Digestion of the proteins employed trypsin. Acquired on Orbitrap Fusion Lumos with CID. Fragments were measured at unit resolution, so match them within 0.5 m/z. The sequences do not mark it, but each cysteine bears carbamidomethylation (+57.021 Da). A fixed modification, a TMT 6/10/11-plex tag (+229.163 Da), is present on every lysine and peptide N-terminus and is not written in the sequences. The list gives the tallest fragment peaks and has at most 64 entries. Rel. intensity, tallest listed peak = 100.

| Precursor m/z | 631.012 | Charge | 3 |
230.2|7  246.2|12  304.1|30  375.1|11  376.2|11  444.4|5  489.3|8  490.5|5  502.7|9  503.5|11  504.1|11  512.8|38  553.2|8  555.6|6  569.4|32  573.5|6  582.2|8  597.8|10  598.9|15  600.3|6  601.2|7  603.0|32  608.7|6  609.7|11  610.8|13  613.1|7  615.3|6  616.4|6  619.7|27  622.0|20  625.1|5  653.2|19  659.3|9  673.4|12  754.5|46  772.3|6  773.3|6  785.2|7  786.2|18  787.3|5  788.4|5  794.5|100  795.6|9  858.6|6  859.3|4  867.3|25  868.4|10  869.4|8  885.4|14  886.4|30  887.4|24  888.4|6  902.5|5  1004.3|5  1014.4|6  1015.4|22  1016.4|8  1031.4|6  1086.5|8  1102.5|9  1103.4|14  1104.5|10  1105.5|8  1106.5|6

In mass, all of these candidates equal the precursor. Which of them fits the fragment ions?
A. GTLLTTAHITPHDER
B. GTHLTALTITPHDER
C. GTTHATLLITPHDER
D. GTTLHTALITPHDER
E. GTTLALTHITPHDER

GTTLALTHITPHDER, option E. b and y ion matches: 12 for A, 9 for B, 12 for C, 11 for D and 18 for E.

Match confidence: 99%
Peak labels:
  304.1 y2
  444.4 b7^2
  489.3 b3
  502.7 y8^2
  512.8 b8^2
  553.2 y9^2
  569.4 b9^2
  609.7 y10^2
  610.8 b10-H2O^2
  619.7 b10^2
  625.1 precursor-H2O^3
  653.2 y5
  659.3 b11-H2O^2
  673.4 b5
  754.5 y6
  794.5 b13^2
  867.3 y7
  868.4 y7 isotope
  1004.3 y8